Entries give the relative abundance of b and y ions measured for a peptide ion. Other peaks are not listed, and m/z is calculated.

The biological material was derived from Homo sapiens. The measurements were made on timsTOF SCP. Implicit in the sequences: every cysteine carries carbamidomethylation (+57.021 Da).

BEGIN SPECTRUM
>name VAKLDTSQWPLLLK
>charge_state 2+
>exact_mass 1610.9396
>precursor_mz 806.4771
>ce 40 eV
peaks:
299.208 <100> = b3+
373.281 <59> = y3+
412.292 <70> = b4+
486.365 <40> = y4+
527.319 <76> = b5+
583.418 <63> = y5+
715.398 <68> = b7+
769.497 <54> = y6+
843.457 <23> = b8+
984.588 <55> = y8+
1029.536 <66> = b9+
1085.635 <52> = y9+
1200.662 <62> = y10+
1313.746 <83> = y11+
END SPECTRUM

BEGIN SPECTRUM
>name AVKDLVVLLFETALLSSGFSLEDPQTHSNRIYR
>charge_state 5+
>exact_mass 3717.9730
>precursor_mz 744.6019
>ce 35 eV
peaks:
414.235 <46> = b4+
451.266 <41> = y3+
473.254 <56> = y7++
527.319 <68> = b5+
549.850 <89> = b10++
607.367 <27> = y4+
626.387 <52> = b6+
636.334 <100> = y10++
693.847 <38> = y11++
725.456 <18> = b7+
758.369 <58> = y12++
814.911 <85> = y13++
838.540 <14> = b8+
858.427 <38> = y14++
931.961 <53> = y15++
951.624 <27> = b9+
960.472 <42> = y16++
1003.988 <46> = y17++
1047.504 <38> = y18++
END SPECTRUM

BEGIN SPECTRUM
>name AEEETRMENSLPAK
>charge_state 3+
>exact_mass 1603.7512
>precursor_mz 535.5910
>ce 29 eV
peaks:
315.203 <40> = y3+
459.172 <46> = b4+
515.319 <16> = y5+
523.277 <30> = y9++
573.800 <44> = y10++
629.362 <27> = y6+
638.322 <53> = y11++
702.843 <100> = y12++
729.830 <51> = b13++
758.404 <50> = y7+
767.364 <61> = y13++
889.445 <14> = y8+
1290.563 <44> = b11+
END SPECTRUM

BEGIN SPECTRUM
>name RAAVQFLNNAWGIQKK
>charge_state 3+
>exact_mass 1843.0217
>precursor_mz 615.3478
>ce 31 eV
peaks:
263.658 <66> = b5++
275.208 <43> = y2+
299.183 <57> = b3+
337.193 <54> = b6++
380.229 <25> = y6++
393.735 <54> = b7++
398.251 <34> = b4+
403.266 <52> = y3+
415.748 <58> = y7++
450.756 <56> = b8++
507.778 <43> = b9++
516.350 <23> = y4+
526.310 <84> = b5+
529.791 <69> = y9++
543.296 <41> = b10++
573.372 <40> = y5+
586.333 <41> = y10++
636.336 <20> = b11++
659.867 <45> = y11++
664.847 <26> = b12++
673.378 <100> = b6+
759.451 <44> = y6+
786.462 <29> = b7+
830.488 <72> = y7+
900.505 <32> = b8+
944.531 <33> = y8+
1014.548 <18> = b9+
1058.574 <20> = y9+
1085.585 <10> = b10+
1171.658 <18> = y10+
1271.664 <7> = b11+
END SPECTRUM

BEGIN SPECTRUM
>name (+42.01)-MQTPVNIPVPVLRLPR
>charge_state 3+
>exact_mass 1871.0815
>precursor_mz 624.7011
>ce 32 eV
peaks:
302.117 <34> = b2+
523.845 <65> = y9++
541.357 <5> = y4+
637.409 <72> = y11++
686.943 <70> = y12++
735.469 <100> = y13++
744.424 <33> = b13++
785.993 <46> = y14++
850.023 <33> = y15++
1046.683 <31> = y9+
END SPECTRUM

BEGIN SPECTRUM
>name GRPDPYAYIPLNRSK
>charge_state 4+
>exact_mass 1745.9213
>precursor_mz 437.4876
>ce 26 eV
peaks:
357.716 <82> = y6++
414.259 <73> = y7++
426.210 <57> = b4+
495.790 <100> = y8++
504.289 <83> = y4+
523.262 <63> = b5+
617.373 <27> = y5+
714.426 <41> = y6+
827.510 <44> = y7+
END SPECTRUM

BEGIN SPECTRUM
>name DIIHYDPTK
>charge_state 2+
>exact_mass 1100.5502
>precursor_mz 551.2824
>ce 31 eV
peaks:
345.213 <42> = y3+
460.240 <100> = y4+
479.261 <46> = b4+
623.304 <40> = y5+
642.325 <78> = b5+
757.352 <26> = b6+
760.362 <47> = y6+
873.446 <33> = y7+
END SPECTRUM

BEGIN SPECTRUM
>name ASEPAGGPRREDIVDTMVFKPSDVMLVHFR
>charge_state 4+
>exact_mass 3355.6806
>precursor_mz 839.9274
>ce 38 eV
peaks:
322.187 <30> = y2+
459.246 <50> = y3+
558.315 <93> = y4+
600.813 <66> = y10++
612.292 <63> = b12++
664.861 <100> = y11++
671.399 <59> = y5+
941.460 <98> = b18++
1016.535 <9> = y8+
END SPECTRUM

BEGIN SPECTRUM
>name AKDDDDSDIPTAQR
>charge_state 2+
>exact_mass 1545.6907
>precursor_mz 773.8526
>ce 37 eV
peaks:
475.262 <26> = y4+
572.315 <85> = y5+
660.247 <63> = b6+
685.399 <72> = y6+
862.306 <100> = b8+
887.458 <63> = y8+
1002.485 <41> = y9+
1117.512 <69> = y10+
END SPECTRUM

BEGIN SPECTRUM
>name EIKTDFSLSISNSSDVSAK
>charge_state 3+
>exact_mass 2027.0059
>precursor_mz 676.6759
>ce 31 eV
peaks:
447.712 <60> = y9++
467.748 <43> = b8++
511.264 <75> = b9++
606.309 <18> = y6+
693.341 <37> = y7+
807.384 <34> = y8+
812.889 <100> = b15++
821.404 <30> = b7+
894.416 <32> = y9+
934.488 <40> = b8+
1007.500 <51> = y10+
END SPECTRUM

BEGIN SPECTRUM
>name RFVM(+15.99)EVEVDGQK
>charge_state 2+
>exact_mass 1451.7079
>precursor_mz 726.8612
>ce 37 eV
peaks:
275.171 <82> = y2+
332.193 <95> = y3+
403.245 <88> = b3+
447.220 <100> = y4+
546.288 <93> = y5+
550.281 <66> = b4+
675.331 <69> = y6+
679.323 <62> = b5+
774.399 <23> = y7+
778.392 <72> = b6+
907.434 <16> = b7+
1121.530 <60> = b9+
1178.551 <48> = b10+
1306.610 <20> = b11+
END SPECTRUM